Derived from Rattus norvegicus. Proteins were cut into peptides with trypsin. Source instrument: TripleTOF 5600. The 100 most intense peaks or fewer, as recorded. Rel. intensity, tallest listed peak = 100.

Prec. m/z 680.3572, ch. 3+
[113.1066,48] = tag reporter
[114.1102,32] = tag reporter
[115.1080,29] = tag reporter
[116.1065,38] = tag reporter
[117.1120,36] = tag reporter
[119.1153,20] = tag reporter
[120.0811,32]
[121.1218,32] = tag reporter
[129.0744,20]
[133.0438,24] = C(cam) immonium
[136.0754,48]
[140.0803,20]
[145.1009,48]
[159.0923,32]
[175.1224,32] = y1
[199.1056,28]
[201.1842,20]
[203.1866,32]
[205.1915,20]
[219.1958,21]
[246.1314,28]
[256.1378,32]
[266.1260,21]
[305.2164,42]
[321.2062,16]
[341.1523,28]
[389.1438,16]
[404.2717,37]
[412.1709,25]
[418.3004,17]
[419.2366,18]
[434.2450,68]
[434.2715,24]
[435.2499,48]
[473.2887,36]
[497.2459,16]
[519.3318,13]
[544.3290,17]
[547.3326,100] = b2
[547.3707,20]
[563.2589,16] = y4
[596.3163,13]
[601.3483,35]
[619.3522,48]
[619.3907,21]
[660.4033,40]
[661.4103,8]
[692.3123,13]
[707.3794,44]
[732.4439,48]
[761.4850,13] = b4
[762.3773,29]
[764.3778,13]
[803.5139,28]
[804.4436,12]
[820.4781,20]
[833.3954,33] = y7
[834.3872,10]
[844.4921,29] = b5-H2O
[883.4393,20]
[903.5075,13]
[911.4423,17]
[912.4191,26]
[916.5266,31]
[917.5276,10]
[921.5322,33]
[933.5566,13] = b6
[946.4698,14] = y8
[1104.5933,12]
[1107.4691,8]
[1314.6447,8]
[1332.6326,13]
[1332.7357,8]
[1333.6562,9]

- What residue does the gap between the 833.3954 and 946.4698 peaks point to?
  Subtraction gives 113.0744, which matches the residue mass of leucine or isoleucine (L/I) (113.0841).

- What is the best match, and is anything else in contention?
  (itraq8)-EILTTAC(cam)LAAQC(cam)IDR
Estimated probability: 0.98

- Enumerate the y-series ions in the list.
  y1, y4, y7 and y8.

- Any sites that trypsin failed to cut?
  No.

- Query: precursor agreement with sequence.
  Since the calculated m/z is 680.3571, the error works out to +0.2 ppm.

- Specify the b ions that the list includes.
  b2, b4 and b6.